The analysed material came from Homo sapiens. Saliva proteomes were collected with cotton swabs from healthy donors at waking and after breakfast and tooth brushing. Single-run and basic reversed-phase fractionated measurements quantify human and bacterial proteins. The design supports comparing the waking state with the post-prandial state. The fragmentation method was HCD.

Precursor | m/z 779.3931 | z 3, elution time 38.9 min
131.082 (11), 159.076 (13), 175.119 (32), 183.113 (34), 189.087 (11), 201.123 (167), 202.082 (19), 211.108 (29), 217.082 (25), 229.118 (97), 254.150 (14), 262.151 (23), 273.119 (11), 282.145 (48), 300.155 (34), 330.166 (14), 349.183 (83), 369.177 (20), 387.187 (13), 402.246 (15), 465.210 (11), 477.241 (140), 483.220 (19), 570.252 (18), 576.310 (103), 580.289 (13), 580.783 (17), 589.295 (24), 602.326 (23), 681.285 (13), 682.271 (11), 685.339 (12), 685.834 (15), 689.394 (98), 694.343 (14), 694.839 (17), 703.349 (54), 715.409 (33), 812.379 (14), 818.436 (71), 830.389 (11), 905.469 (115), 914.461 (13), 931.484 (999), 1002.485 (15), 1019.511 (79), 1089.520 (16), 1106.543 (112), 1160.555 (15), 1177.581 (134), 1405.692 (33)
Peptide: SKTEELN(deam)KEVASNSELVQSSR
P(correct): 0.90
Competing matches: SKTEELNKEVASNSELVQSSR via the M+1 peak, probability 0.10
Theoretical neutral mass: 2335.1503 Da; Intensity explained: 54%; Backbone bonds with an ion: 12 of 20; Source protein: Keratin, type I cytoskeletal 16 (KRT16, P08779); Observed mass: 2335.157 Da; Residues the ladder does not order: S1-K8, E9-V10
Interpreted peaks, taking the likeliest candidate: y1 (175.119), y2 (262.151), y3 (349.183), y4 (477.241), y5 (576.310), y6 (689.394), y7 (818.436), y8 (905.469), y9 (1019.511), y10 (1106.543), y11 (1177.581), y11²⁺ (589.295), y13 (1405.692), y13²⁺ (703.349), y9-NH3 (1002.485), y10-NH3 (1089.520), y11-NH3 (1160.555), y11-NH3²⁺ (580.783), y13-H2O²⁺ (694.343), y13-NH3²⁺ (694.839), b3-NH3 (300.155), internal AS-CO (131.082), internal AS (159.076), internal SE-CO (189.087), internal LN(deam)-CO (201.123), internal SN (202.082), internal SE (217.082), internal LN(deam) (229.118), internal ASN (273.119), internal SEL (330.166), internal EVAS (387.187)